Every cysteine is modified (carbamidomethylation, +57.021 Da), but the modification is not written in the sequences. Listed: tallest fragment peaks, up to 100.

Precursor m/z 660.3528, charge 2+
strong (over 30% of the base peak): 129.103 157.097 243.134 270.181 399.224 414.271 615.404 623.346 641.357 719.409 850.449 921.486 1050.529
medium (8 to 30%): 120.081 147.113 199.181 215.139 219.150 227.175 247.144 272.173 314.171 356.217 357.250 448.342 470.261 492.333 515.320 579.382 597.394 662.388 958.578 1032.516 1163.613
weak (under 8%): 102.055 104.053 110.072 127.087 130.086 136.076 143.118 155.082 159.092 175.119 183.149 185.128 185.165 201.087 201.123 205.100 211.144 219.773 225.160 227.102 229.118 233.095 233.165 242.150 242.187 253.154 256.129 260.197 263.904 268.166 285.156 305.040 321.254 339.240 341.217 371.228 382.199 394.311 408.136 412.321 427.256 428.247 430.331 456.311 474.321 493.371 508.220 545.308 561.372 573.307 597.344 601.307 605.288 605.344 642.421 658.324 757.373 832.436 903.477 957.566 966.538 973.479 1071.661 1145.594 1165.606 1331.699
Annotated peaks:
129.103: a1
157.097: b1
719.409: y7
921.486: y9
1050.529: y10
399.224: b3
850.449: y8
270.181: b2
414.271: y4
243.134: internal-IE
515.320: y5
470.261: b4
1163.613: y11
120.081: immonium F
357.250: y3
314.171: internal-IEA
147.113: y1
215.139: internal-IE-28
662.388: y6
1032.516: y10-18
242.187: a2
130.086: y1-17
183.149: internal-PL-28
155.082: internal-GP
903.477: y9-18
268.166: internal-GPL
104.053: immonium M
339.240: y3-18
260.197: y2
658.324: b6
102.055: immonium E
1145.594: y11-18
256.129: internal-TGP
211.144: internal-PL
127.087: internal-GP-28
201.087: internal-EA
371.228: a3
601.307: b5
573.307: y11-18^2
832.436: y8-18
Putative peptide: [+43.0058]-IIEAMGFTGPLK
Assignment confidence: 99%
Mods: carbamylation on the N-terminus
Chemical formula: C60H98N14O17S
Mass error: -3.4 ppm
Bonds covered: 11 of 11
Protein match: Ubiquinol-cytochrome c reductase complex assembly factor 1 (UQCC1, Q9NVA1)
Protein's organism: Homo sapiens
Observed mass: 1318.691 Da
Stretches of unproven order: none

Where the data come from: Derived from Homo sapiens. Experimental condition: material: kidney tissue; method: LC-MS/MS, Q Exactive HF. Proteins were subjected to digestion with trypsin. Precursor fragmentation: HCD.